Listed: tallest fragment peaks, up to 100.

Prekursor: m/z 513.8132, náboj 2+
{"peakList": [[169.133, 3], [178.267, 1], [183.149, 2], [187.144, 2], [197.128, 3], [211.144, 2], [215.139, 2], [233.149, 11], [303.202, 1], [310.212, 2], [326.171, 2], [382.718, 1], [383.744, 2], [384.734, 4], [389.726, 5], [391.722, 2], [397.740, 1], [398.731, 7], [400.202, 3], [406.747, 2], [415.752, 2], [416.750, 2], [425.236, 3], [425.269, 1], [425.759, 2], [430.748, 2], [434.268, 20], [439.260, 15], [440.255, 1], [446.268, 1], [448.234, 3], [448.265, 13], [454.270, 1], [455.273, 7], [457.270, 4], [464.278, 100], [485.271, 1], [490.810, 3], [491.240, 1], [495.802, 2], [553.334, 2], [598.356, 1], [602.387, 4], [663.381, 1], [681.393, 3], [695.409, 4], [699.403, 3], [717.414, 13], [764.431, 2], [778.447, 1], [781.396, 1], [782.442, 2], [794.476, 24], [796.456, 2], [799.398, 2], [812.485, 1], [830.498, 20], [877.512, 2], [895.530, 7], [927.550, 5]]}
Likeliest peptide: VPLDKQITI
Estimated confidence: secure, 99%
PTMs: none
Molecular formula: C47H83N11O14
Theoretical neutral mass: 1025.6121 Da
Error: -0.2 ppm
Explained intensity: 76%
Bonds covered: 8 of 8
From protein: Guanine nucleotide-binding protein-like 3 (GNL3, Q9BVP2)
Taxon: Homo sapiens
Peaks accounted for: 464.278 y8 2+ | 794.476 b7 | 830.498 y7 | 439.260 b8-H2O 2+ | 717.414 y6 | 448.265 b8 2+ | 233.149 y2 | 895.530 b8 | 455.273 y8-H2O 2+ | 927.550 y8 | 695.409 int PLDKQI | 602.387 y5 | 457.270 y4-NH3 | 197.128 b2 | 681.393 b6 | 169.133 a2 | 425.236 b4 | 699.403 y6-H2O | 310.212 b3 | 415.752 y7 2+ | 215.139 y2-H2O | 877.512 b8-H2O | 211.144 int PL | 553.334 b5 | 183.149 int PL-CO | 406.747 y7-H2O 2+ | 326.171 int PLD | 812.485 y7-H2O | 397.740 b7 2+ | 485.271 int LDKQ | 663.381 b6-H2O

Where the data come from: Source organism: Homo sapiens. The study implements ion mobility timsTOF mass spectrometry for immunopeptidomics of HLA-presented peptides and compares it with orbitrap-based immunopeptidomics on benign and malignant primary samples of solid tissue and hematological origin. Benign tissue immunopeptidomes were used to build reference databases and to identify tumor antigens. HLA class I and II immunoaffinity purification (W6/32, Tü39, L243); peptides analysed in technical replicates on nanoElute-timsTOF Pro in PASEF mode with CID, or on Ultimate 3000-Orbitrap Fusion Lumos with CID/HCD, 90 min gradient. Recorded for this sample: extract: HLA ligand immunoaffinity purification; method: Orbitrap Fusion Lumos DDA. No protease step here; the peptides were measured undigested. The method of fragmentation was CID.